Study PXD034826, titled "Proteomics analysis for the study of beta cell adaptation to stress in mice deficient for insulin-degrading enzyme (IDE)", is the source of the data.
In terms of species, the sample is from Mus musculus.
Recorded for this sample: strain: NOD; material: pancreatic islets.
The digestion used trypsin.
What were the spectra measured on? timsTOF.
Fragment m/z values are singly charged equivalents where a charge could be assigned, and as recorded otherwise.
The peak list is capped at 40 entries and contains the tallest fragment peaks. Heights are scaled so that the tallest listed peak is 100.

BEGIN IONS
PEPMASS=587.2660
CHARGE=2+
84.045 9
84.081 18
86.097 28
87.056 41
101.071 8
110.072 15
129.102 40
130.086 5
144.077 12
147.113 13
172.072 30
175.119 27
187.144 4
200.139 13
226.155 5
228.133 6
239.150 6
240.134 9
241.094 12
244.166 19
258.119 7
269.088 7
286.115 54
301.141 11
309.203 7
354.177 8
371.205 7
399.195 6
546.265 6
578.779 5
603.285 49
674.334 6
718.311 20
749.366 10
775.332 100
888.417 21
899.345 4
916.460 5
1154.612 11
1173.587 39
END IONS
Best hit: [+57.0215]-GGNIGDGGGAADR, favoured, 70%
Precursor neutral mass: 1172.517 Da
Peak assignments:
ion	m/z
L/I immonium	86.097
a1	87.056
a2	144.077
b2	172.072
y1	175.119
NI-CO internal	200.139
NI internal	228.133
a3	258.119
b3-NH3	269.088
b3	286.115
a4	371.205
b4	399.195
y6	546.265
y7	603.285
y8	718.311
y9	775.332
y10	888.417